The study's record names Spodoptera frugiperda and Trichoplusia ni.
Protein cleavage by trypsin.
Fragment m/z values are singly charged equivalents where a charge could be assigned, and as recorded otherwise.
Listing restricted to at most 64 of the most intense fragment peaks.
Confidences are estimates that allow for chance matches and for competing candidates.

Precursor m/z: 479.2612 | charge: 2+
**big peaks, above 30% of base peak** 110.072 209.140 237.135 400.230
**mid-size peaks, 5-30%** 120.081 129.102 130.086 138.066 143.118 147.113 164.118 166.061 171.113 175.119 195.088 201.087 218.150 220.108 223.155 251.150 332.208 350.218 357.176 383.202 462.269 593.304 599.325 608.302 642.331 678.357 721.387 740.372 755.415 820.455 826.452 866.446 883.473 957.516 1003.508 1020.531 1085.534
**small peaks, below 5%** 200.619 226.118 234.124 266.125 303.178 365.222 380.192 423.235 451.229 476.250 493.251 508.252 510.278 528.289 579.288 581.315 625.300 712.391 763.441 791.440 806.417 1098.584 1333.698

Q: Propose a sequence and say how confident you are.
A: HVLENFAK - 99%

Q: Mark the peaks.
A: 147.11 (y1), 218.15 (y2), 365.22 (y3), 608.30 (y5), 721.39 (y6), 820.46 (y7), 237.14 (b2), 350.22 (b3), 593.30 (b5), 740.37 (b6), 129.10 (y1-H2O), 130.09 (y1-NH3), 332.21 (b3-H2O), 209.14 (a2), 957.52 (precursor), 357.18 (internal-LEN), 110.07 (imm(H)), 120.08 (imm(F))

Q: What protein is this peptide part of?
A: Exportin-2 (LOC118277549, A0A9R0EWW2, Spodoptera frugiperda), residues 176 to 183 (shared; other genes: 2).